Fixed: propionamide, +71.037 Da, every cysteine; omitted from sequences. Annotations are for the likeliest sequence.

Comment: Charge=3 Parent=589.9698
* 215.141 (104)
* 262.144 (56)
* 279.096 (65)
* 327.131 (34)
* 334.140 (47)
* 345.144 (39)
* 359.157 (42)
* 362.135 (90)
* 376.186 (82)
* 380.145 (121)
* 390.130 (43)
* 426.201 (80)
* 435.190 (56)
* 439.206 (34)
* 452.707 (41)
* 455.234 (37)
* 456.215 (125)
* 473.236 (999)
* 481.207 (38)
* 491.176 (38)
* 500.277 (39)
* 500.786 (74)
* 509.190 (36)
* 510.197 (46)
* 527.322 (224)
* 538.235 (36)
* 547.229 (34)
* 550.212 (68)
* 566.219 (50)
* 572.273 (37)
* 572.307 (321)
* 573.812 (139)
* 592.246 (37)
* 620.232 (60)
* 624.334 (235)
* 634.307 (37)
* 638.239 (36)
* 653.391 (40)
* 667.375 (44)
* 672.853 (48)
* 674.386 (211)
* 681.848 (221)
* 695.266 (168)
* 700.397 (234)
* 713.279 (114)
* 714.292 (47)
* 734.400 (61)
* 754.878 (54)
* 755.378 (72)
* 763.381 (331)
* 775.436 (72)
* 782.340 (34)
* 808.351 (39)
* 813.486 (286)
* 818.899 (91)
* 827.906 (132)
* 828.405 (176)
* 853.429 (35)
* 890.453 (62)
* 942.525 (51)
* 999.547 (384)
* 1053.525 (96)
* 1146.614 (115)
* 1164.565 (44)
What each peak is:
mz,ion
262.144,y2 +DK
376.186,y3 +N
473.236,y4 +P
572.307,y5 +V
700.397,y6 +K
813.486,y7 +L
942.525,y8 +E
999.547,y9 +G
500.277,y9^2
1146.614,y10 +F
573.812,y10^2
624.334,y11^2 +T
681.848,y12^2 +D
763.381,y13^2 +Y
827.906,y14^2 +E
359.157,y3-NH3
456.215,y4-NH3
672.853,y12-H2O^2
754.878,y13-NH3^2
818.899,y14-H2O^2
808.351,b7-H2O
215.141,a2
279.096,internal YD
327.131,internal PND
334.140,internal FGE
362.135,internal YDT-H2O
380.145,internal YDT
426.201,internal VPND
435.190,internal TFGE
509.190,internal EYDT
755.378,y13-NH3^2 iso1
828.405,y14^2 iso1
Top hit: IEYDTFGELKVPNDK
Conf.: 99%
Modifications: none | Molecular formula: C80H122N18O27 | Calculated mass: 1766.8727 Da | Precursor error: +8.4 ppm | Matched intensity: 71% | Backbone bonds with an ion: 13 of 14 | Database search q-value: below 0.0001 | From protein: Fumarate hydratase, mitochondrial (FH, P07954) | Location: 52-66 | Neutral mass: 1766.888 Da | Order taken from the database: D14-K15

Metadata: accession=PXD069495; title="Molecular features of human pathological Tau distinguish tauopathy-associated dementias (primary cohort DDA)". Organism: Homo sapiens. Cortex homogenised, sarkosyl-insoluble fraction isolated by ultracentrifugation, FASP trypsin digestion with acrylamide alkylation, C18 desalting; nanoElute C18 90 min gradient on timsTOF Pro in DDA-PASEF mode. For digestion, trypsin was used. Spectra from timsTOF Pro.